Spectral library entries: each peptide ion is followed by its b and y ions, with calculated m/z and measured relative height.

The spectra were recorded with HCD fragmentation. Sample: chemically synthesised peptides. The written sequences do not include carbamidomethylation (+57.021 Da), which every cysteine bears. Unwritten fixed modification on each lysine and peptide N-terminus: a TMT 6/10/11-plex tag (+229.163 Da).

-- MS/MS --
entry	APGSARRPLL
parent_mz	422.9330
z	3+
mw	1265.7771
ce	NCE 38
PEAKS
(132.102 200) [y1]
(245.186 44) [y2]
(301.207 1000) [b1]
(342.239 67) [y3]
(363.243 33) [y6^2]
(398.260 33) [b2]
(406.759 11) [y7^2]
(435.269 22) [y8^2]
(455.282 967) [b3]
(463.280 89) [b7^2]
(483.796 422) [y9^2]
(498.340 67) [y4]
(511.806 11) [b8^2]
(542.314 178) [b4]
(613.351 33) [b5]
(769.452 11) [b6]
(966.584 22) [y9]

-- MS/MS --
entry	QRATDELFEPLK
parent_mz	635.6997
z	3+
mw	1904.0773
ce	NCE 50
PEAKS
(120.081 840) [F immonium]
(257.669 80) [b2^2]
(343.711 40) [b4^2]
(358.229 180) [b1]
(376.276 600) [y1]
(401.224 1000) [b5^2]
(465.746 310) [b6^2]
(489.360 330) [y2]
(514.330 60) [b2]
(522.288 40) [b7^2]
(585.367 20) [b3]
(586.413 240) [y3]
(686.415 40) [b4]
(715.455 20) [y4]
(801.442 470) [b5]
(930.484 190) [b6]
(1043.568 30) [b7]

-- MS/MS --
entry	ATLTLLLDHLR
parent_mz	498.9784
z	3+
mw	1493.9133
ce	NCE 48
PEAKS
(175.119 500) [y1]
(213.135 60) [y3^2]
(270.648 30) [y4^2]
(288.203 180) [y2]
(301.207 410) [b1]
(327.190 10) [y5^2]
(402.255 1000) [b2]
(425.262 730) [y3]
(515.339 700) [b3]
(540.289 190) [y4]
(616.387 650) [b4]
(653.373 210) [y5]
(729.471 100) [b5]
(766.457 120) [y6]
(879.541 20) [y7]

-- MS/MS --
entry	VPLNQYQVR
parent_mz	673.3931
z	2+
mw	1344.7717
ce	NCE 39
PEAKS
(175.119 420) [y1]
(274.187 40) [y2]
(329.239 920) [b1]
(402.246 40) [y3]
(426.291 30) [b2]
(509.277 40) [y8^2]
(539.375 120) [b3]
(565.309 60) [y4]
(653.418 100) [b4]
(693.368 40) [y5]
(781.477 140) [b5]
(807.411 110) [y6]
(920.495 60) [y7]
(944.540 40) [b6]
(1017.548 1000) [y8]
(1072.599 40) [b7]

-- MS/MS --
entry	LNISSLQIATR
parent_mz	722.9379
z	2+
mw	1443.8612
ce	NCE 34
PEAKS
(175.119 720) [y1]
(276.167 100) [y2]
(343.254 1000) [b1]
(347.204 170) [y3]
(457.297 710) [b2]
(460.288 120) [y4]
(570.381 420) [b3]
(588.346 100) [y5]
(657.413 220) [b4]
(701.430 300) [y6]
(744.445 390) [b5]
(788.462 180) [y7]
(857.529 260) [b6]
(875.495 590) [y8]
(985.588 530) [b7]
(988.579 210) [y9]
(1098.672 180) [b8]
(1102.621 730) [y10]
(1169.709 160) [b9]
(1270.757 140) [b10]

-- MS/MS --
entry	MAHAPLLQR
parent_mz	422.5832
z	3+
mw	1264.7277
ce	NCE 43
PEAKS
(175.119 280) [y1]
(285.157 130) [b3^2]
(303.178 60) [y2]
(313.703 20) [y5^2]
(320.676 20) [b4^2]
(361.211 540) [b1]
(416.262 200) [y3]
(432.248 1000) [b2]
(529.346 200) [y4]
(569.307 110) [b3]
(626.398 230) [y5]
(640.344 20) [b4]
(697.436 30) [y6]

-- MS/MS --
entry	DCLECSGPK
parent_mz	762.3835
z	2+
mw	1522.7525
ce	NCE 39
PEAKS
(345.197 1000) [b1]
(376.276 350) [y1]
(473.328 910) [y2]
(505.228 870) [b2]
(530.350 820) [y3]
(617.382 620) [y4]
(618.312 470) [b3]
(747.354 900) [b4]
(777.413 690) [y5]
(906.455 360) [y6]
(907.385 400) [b5]
(994.417 290) [b6]
(1019.539 160) [y7]
(1051.439 300) [b7]
(1179.570 210) [y8]

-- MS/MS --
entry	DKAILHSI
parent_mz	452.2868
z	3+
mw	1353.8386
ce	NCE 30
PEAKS
(110.071 430) [H immonium]
(132.102 40) [y1]
(219.134 220) [y2]
(345.197 10) [b1]
(351.731 10) [b2^2]
(356.193 40) [y3]
(387.250 70) [b3^2]
(443.792 390) [b4^2]
(500.334 1000) [b5^2]
(568.863 150) [b6^2]
(612.379 20) [b7^2]
(999.660 20) [b5]

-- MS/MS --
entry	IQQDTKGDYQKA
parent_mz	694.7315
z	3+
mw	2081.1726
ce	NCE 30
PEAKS
(343.254 190) [b1]
(447.313 50) [y2]
(471.313 70) [b2]
(575.371 40) [y3]
(586.856 80) [b6^2]
(599.371 30) [b3]
(615.366 40) [b7^2]
(634.374 30) [y7^2]
(672.880 840) [b8^2]
(684.898 1000) [y8^2]
(714.398 450) [b4]
(738.435 370) [y4]
(742.411 60) [y9^2]
(754.411 40) [b9^2]
(806.441 60) [y10^2]
(815.446 10) [b5]
(818.441 60) [b10^2]
(853.462 20) [y5]
(870.470 200) [y11^2]
(910.483 50) [y6]